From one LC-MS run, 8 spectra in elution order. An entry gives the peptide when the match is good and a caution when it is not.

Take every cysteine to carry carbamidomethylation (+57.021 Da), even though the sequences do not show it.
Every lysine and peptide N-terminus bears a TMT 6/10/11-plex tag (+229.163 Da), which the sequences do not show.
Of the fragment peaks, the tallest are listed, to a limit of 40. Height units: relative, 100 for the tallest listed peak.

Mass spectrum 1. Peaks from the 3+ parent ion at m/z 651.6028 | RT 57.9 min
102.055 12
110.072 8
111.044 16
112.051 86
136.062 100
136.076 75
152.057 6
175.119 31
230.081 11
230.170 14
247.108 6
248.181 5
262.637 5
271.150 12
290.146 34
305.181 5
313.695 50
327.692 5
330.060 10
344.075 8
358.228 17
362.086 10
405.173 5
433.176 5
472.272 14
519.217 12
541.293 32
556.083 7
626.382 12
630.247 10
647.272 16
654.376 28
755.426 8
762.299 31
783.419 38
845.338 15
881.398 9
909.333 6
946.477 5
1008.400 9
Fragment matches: 175.119 is y1 +R; 290.146 is y2 +D; 405.173 is y3 +D; 519.217 is y4 +N; 647.272 is y5 +Q; 762.299 is y6 +D; 909.333 is y7 +M(+15.99); 358.228 is b1 +Q; 472.272 is b2 +N; 881.398 is b5 +S(+79.97)LE; 630.247 is y5-NH3; 845.338 is y7-CH4SO; 1008.400 is y8-CH4SO; 541.293 is b3-H3PO4; 654.376 is b4-H3PO4; 783.419 is b5-H3PO4; 946.477 is b6-H3PO4; 102.055 is imm(E); 136.076 is imm(Y); 230.170 is whole tag
Likeliest peptide: QNS(+79.97)LEYM(+15.99)DQNDDR 0.99

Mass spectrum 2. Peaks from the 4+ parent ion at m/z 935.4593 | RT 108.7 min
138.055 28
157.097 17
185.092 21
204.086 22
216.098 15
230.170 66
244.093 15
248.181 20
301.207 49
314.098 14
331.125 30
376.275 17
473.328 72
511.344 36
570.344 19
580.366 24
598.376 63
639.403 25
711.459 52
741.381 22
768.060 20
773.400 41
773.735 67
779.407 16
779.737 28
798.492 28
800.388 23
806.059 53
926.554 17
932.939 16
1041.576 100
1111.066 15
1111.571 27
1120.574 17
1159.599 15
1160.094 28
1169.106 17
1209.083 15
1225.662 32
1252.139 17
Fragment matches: 376.275 is y1 +K; 473.328 is y2 +P; 301.207 is b1 +A; 511.344 is b3 +PI; 598.376 is b4 +S; 711.459 is b5 +L; 798.492 is b6 +S; 926.554 is b7 +Q; 1041.576 is b8 +D; 1225.662 is b10 +PS; 639.403 is y4-H3PO4; 580.366 is b4-H2O; 157.097 is int(PS-CO); 185.092 is int(PS); 216.098 is int(SQ); 244.093 is int(QD); 331.125 is int(SQD); 230.170 is whole tag
Likeliest peptide: APISLSQDPSPPLNGSTTSCGPDRRT(+79.97)PS(+79.97)PK 0.35; APISLSQDPSPPLNGS(+79.97)TTSCGPDRRTPS(+79.97)PK 0.15; APISLSQDPSPPLNGSTTS(+79.97)CGPDRRTPS(+79.97)PK 0.15; APISLSQDPSPPLNGSTT(+79.97)SCGPDRRTPS(+79.97)PK 0.10; anything else 0.25
These differ only in where the modification sits.

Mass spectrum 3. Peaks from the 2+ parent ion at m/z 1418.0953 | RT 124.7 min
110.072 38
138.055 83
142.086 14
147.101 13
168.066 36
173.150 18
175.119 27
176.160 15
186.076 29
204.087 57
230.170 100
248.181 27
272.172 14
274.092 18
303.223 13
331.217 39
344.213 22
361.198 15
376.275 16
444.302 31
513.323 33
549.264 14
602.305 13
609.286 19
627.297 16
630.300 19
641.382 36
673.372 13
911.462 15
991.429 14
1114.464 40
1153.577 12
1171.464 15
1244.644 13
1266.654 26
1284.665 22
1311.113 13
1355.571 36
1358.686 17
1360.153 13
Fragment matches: 1114.464 is y10; 1355.571 is y13 +PSG; 331.217 is b1 +T; 444.302 is b2 +L; 513.323 is b3-H3PO4; 641.382 is b4-H3PO4; 303.223 is a1; 110.072 is imm(H); 230.170 is whole tag
Likeliest peptide: TLS(+79.97)QSSES(+79.97)GTLPSGPPGHTMEVSC 0.30; TLS(+79.97)QSSESGT(+79.97)LPSGPPGHTMEVSC 0.25; TLS(+79.97)QSS(+79.97)ESGTLPSGPPGHTMEVSC 0.20; TLS(+79.97)QS(+79.97)SESGTLPSGPPGHTMEVSC 0.10; anything else 0.15
These differ only in where the modification sits.

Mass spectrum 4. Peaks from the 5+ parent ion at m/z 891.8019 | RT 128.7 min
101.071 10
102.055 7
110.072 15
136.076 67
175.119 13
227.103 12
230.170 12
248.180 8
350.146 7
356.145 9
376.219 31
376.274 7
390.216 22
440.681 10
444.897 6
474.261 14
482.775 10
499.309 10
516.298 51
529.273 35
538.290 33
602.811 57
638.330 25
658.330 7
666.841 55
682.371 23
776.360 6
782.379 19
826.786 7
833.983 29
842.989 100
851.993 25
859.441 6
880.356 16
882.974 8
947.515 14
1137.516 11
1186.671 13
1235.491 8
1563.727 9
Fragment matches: 175.119 is y1 +R; 529.273 is y4 +PQE; 880.356 is y7 +PSS(+79.97); 440.681 is y7 2+; 1235.491 is y10 +PEE; 516.298 is b3 +ASQ; 782.379 is y7-H3PO4; 1563.727 is y14-H3PO4; 682.371 is b5-H3PO4; 947.515 is b8-H3PO4; 350.146 is int(PDH); 356.145 is int(PEE); 101.071 is imm(Q); 102.055 is imm(E); 110.072 is imm(H); 136.076 is imm(Y); 230.170 is whole tag
Likeliest peptide: ASQPS(+79.97)PPAQEAGYSTLAQSYTPDHPSELPEEPSS(+79.97)PQER 0.50; ASQPS(+79.97)PPAQEAGYSTLAQSYTPDHPSELPEEPS(+79.97)SPQER 0.05; anything else 0.45
These differ only in where the modification sits.

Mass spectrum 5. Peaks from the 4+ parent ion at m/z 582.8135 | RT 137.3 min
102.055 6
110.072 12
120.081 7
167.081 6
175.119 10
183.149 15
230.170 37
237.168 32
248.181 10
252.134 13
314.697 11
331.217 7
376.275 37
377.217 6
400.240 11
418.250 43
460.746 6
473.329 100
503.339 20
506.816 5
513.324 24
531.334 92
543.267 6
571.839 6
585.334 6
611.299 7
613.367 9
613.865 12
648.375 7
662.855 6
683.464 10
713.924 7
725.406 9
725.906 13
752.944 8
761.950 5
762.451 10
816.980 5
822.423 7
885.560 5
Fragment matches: 376.275 is y1 +K; 473.329 is y2 +P; 237.168 is y2 2+; 683.464 is y4 +PI; 331.217 is b1 +T; 418.250 is b2 +S; 531.334 is b3 +L; 613.367 is y9-H3PO4 2+; 400.240 is b2-H2O; 513.324 is b3-H2O; 503.339 is a3; 230.170 is whole tag; 613.865 is y9-H3PO4 2+ M+1
Likeliest peptide: TSLPPIS(+79.97)PGRYS(+79.97)PIPK 0.85; anything else 0.15

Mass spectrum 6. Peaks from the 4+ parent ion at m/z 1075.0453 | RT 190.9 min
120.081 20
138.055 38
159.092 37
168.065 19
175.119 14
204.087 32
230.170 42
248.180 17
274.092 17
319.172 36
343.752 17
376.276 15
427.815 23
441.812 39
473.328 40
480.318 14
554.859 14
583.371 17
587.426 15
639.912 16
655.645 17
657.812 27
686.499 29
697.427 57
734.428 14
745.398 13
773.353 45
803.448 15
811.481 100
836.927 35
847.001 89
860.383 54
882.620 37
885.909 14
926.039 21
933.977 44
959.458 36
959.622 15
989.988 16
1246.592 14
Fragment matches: 376.276 is y1 +K; 473.328 is y2 +P; 959.622 is y4 +EK; 480.318 is y4 2+; 587.426 is b1 +K; 686.499 is b2 +V; 343.752 is b2 2+; 882.620 is b4 +PV; 441.812 is b4 2+; 554.859 is b6 2+ +PE; 583.371 is b7 2+ +G; 639.912 is b8 2+ +L; 697.427 is b9 2+ +D; 811.481 is b11 2+ +LD; 847.001 is b12 2+ +A; 885.909 is y11-H3PO4 2+; 159.092 is imm(W); 230.170 is whole tag
Likeliest peptide: KVPVPEGLDLDAWINEPPS(+79.97)DS(+79.97)ESEDEKPK 0.30; KVPVPEGLDLDAWINEPPS(+79.97)DSES(+79.97)EDEKPK 0.30; KVPVPEGLDLDAWINEPPSDS(+79.97)ES(+79.97)EDEKPK 0.25
These differ only in where the modification sits.

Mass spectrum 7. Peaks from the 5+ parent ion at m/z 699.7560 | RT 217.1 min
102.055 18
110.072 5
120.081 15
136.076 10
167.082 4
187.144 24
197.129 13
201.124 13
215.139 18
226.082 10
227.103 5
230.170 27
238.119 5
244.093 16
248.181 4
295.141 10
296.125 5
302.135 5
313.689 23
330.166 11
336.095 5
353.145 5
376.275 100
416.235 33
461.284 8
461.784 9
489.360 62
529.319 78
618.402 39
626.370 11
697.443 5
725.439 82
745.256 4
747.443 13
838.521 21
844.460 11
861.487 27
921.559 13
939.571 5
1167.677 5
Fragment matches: 376.275 is y1 +K; 489.360 is y2 +L; 618.402 is y3 +E; 747.443 is y4 +E; 861.487 is y5 +N; 416.235 is b2 +AD; 529.319 is b3 +L; 626.370 is b4 +P; 725.439 is b5 +V; 838.521 is b6 +I; 939.571 is b7 +T; 1167.677 is b9 +ID; 844.460 is y5-NH3; 921.559 is b7-H2O; 697.443 is a5; 187.144 is int(IT-CO); 197.129 is int(PV); 215.139 is int(IT); 226.082 is int(NE-H2O); 227.103 is int(PE); 244.093 is int(NE); 302.135 is int(SVD); 330.166 is int(TID); 336.095 is int(PAS(+79.97)); 102.055 is imm(E); 230.170 is whole tag
Likeliest peptide: ADLPVITIDPAS(+79.97)PQS(+79.97)PESVDLVNEELK 0.65; ADLPVITIDPAS(+79.97)PQSPES(+79.97)VDLVNEELK 0.15; ADLPVITIDPASPQS(+79.97)PES(+79.97)VDLVNEELK 0.10
These differ only in where the modification sits.

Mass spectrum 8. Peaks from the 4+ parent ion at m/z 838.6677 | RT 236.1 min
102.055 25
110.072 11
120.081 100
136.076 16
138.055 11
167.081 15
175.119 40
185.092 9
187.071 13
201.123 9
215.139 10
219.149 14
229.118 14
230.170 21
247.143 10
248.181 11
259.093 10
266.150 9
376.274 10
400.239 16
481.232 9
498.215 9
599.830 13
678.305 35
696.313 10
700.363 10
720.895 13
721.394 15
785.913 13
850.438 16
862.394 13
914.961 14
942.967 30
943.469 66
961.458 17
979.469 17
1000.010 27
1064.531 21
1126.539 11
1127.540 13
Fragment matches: 175.119 is y1 +R; 700.363 is y6; 599.830 is y11 2+; 720.895 is y13 2+ +LE; 942.967 is y17 2+; 498.215 is b2 +TS(+79.97); 696.313 is b4 +PT; 979.469 is b7 +PSV; 1126.539 is b8 +F; 400.239 is b2-H3PO4; 678.305 is b4-H2O; 862.394 is b6-H2O; 961.458 is b7-H2O; 167.081 is int(PS-H2O); 185.092 is int(PS); 187.071 is int(GE); 201.123 is int(VT); 219.149 is int(VF-CO); 229.118 is int(VE); 247.143 is int(VF); 259.093 is int(EE); 102.055 is imm(E); 120.081 is imm(F); 230.170 is whole tag; 721.394 is y13 2+ M+1; 943.469 is y17 2+ M+1; 1127.540 is b8 M+1
Likeliest peptide: TS(+79.97)PTPSVFVELGEEELEAVTARPEAVER 0.80; T(+79.97)SPTPSVFVELGEEELEAVTARPEAVER 0.10
These differ only in where the modification sits.

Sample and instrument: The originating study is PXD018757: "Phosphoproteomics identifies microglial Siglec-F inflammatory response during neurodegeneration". Source species: Mus musculus. Urea lysis, trypsin digestion, TMT 6/10-plex labelling, pTyr IP plus IMAC, pSer/pThr motif IP, high-pH fractionation, Fe-NTA; nanoLC-MS/MS on Q Exactive Plus/HF-X Orbitrap, HCD. The sample: method: TMT labelled, phosphopeptide enrichment, LC-MS/MS. Peptides were generated by digestion with trypsin. Peptide fragmentation: HCD.